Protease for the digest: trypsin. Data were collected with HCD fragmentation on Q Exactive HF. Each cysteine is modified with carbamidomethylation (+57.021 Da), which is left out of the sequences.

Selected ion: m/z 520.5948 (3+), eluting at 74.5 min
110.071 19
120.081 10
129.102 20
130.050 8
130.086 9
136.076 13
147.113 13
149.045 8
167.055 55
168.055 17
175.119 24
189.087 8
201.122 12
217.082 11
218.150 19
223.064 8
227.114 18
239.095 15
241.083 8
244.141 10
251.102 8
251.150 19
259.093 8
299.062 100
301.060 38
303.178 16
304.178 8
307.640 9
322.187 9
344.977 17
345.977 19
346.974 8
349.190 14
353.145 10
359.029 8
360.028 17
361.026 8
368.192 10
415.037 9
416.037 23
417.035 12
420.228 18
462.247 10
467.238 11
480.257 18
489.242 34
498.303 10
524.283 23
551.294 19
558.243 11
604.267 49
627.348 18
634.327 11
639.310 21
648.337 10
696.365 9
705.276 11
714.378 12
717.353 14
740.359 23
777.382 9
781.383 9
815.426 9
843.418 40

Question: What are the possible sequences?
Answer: VRELESELDGEQR, probability 99%

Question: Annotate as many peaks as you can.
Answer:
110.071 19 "?"
120.081 10 "b2-NH3^2"
129.102 20 "?"
130.050 8 "?"
130.086 9 "?"
136.076 13 "?"
147.113 13 "?"
149.045 8 "?"
167.055 55 "?"
168.055 17 "?"
175.119 24 "y1"
189.087 8 "?"
201.122 12 "?"
217.082 11 "?"
218.150 19 "?"
223.064 8 "?"
227.114 18 "?"
239.095 15 "?"
241.083 8 "?"
244.141 10 "?"
251.102 8 "?"
251.150 19 "?"
259.093 8 "?"
299.062 100 "?"
301.060 38 "?"
303.178 16 "y2"
304.178 8 "?"
307.640 9 "?"
322.187 9 "?"
344.977 17 "?"
345.977 19 "?"
346.974 8 "?"
349.190 14 "?"
353.145 10 "?"
359.029 8 "?"
360.028 17 "?"
361.026 8 "?"
368.192 10 "b3-NH3"
415.037 9 "?"
416.037 23 "?"
417.035 12 "?"
420.228 18 "?"
462.247 10 "?"
467.238 11 "?"
480.257 18 "?"
489.242 34 "y4"
498.303 10 "b4"
524.283 23 "?"
551.294 19 "?"
558.243 11 "?"
604.267 49 "y5"
627.348 18 "b5"
634.327 11 "?"
639.310 21 "?"
648.337 10 "?"
696.365 9 "b6-H2O"
705.276 11 "?"
714.378 12 "b6"
717.353 14 "y6"
740.359 23 "?"
777.382 9 "?"
781.383 9 "?"
815.426 9 "a7"
843.418 40 "b7"
Another precursor seems to contribute: SRPGCM(ox)ITDTTFR [z=3] - 244.141 is b2 | 322.187 is y2 | 524.283 is y4 | 558.243 is b5 | 639.310 is y5 | 705.276 is b6 | 740.359 is y6